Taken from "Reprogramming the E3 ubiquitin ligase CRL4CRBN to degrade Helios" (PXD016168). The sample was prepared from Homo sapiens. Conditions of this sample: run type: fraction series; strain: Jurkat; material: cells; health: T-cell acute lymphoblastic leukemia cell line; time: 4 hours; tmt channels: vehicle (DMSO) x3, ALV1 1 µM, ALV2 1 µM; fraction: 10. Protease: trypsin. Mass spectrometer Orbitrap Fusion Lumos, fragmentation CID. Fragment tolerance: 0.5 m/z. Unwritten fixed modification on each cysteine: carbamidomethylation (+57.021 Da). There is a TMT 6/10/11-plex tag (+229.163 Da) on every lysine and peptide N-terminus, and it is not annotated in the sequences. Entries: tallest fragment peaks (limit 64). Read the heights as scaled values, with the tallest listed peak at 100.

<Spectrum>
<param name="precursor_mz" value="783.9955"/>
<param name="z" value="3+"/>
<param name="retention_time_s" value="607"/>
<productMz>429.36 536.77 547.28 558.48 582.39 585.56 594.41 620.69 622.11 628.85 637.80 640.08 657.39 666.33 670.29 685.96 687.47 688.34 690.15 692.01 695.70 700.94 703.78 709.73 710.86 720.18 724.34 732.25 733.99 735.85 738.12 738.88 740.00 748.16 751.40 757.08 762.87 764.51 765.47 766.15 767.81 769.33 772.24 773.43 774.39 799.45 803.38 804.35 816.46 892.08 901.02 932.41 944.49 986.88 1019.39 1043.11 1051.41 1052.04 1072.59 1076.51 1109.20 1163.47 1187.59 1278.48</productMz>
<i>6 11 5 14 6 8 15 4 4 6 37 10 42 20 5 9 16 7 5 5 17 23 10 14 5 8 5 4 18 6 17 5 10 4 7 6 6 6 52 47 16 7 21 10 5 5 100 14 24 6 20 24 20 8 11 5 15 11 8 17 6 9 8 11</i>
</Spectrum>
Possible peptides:
1) GAAEEEQQDSGSEPRGDEDD - 99%
Mods: only the fixed ones
Molecular formula: C88[13C]4H141N26[15N]O45
Mass error: -1.4 ppm
Backbone bonds with an ion: 14 of 19
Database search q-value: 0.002
Protein match: Probable ATP-dependent RNA helicase DDX41 (DDX41, Q9UJV9)
Location: 57-76
Protein's organism: Homo sapiens
Measured neutral mass: 2348.965 Da
Termini: one end was not made by the enzyme
Matched peaks: 429.36 = b3; 536.77 = b8(2+); 558.48 = b4; 582.39 = y11(2+); 628.85 = b10-18(2+); 637.80 = b10(2+); 640.08 = y12(2+); 657.39 = b11-18(2+); 666.33 = b11(2+); 687.47 = b5; 700.94 = b12-18(2+); 703.78 = y13(2+); 709.73 = b12(2+); 765.47 = b13-18(2+); 767.81 = y14(2+); 803.38 = y7; 804.35 = y7 isotope; 816.46 = b6; 892.08 = b15-18(2+); 901.02 = b15(2+); 932.41 = y8; 944.49 = b7; 1019.39 = y9; 1051.41 = b18(2+); 1072.59 = b8; 1076.51 = y10; 1109.20 = b19(2+); 1163.47 = y11; 1187.59 = b9; 1278.48 = y12